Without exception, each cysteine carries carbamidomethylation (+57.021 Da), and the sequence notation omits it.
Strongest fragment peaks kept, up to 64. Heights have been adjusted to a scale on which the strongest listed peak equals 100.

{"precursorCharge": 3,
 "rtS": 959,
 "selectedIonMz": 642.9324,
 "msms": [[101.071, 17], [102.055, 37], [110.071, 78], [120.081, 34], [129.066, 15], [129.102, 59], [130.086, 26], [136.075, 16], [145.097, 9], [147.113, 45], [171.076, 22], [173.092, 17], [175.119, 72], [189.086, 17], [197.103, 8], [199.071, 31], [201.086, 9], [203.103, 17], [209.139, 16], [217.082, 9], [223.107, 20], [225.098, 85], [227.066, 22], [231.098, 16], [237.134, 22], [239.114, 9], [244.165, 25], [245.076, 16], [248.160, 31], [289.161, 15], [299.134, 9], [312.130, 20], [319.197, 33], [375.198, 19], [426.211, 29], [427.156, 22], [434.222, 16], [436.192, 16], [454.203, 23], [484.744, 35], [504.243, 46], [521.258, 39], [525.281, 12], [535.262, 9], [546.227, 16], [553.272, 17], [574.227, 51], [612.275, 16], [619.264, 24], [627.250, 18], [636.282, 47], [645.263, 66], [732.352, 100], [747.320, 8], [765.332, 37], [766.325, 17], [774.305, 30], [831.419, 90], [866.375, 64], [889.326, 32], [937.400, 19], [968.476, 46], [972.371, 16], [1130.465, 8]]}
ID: SHSDFAEDTATEDSDATK
Estimated confidence: near certain
Formula: C77H115N21O37 | Intensity explained: 60% | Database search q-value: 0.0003 | Species: Phaeodactylum tricornutum | Neutral mass: 1925.775 Da
Fragment assignments: 147.11 = y1; 248.16 = y2; 319.20 = y3; 434.22 = y4; 521.26 = y5; 636.28 = y6; 765.33 = y7; 866.38 = y8; 937.40 = y9; 225.10 = b2; 312.13 = b3; 427.16 = b4; 574.23 = b5; 645.26 = b6; 774.31 = b7; 889.33 = b8; 129.10 = y1-H2O; 130.09 = y1-NH3; 619.26 = y6-NH3; 747.32 = y7-H2O; 627.25 = b6-H2O; 972.37 = b9-H2O; 197.10 = a2; 546.23 = a5; 145.10 = internal TA-CO; 173.09 = internal TA; 189.09 = internal DT-CO; 199.07 = internal DT-H2O; 201.09 = internal AE; 203.10 = internal TE-CO; 217.08 = internal DT; 227.07 = internal ED-H2O; 231.10 = internal TE; 245.08 = internal ED; 102.06 = immonium E; 110.07 = immonium H; 120.08 = immonium F
Likely co-fragmented peptide: GASTHVLDEAER, 2+, precursor 642.81. Ions: 129.07 = b2; 175.12 = y1; 375.20 = y3; 454.20 = b5; 504.24 = y4; 553.27 = b6; 732.35 = y6; 831.42 = y7; 968.48 = y8

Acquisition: Organism of origin: Phaeodactylum tricornutum. Experimental condition: strain: Pt1 CCMP2561; material: cells; time: 7 days. Cleavage enzyme: trypsin. The instrument was Q Exactive HF, and the fragmentation method was HCD.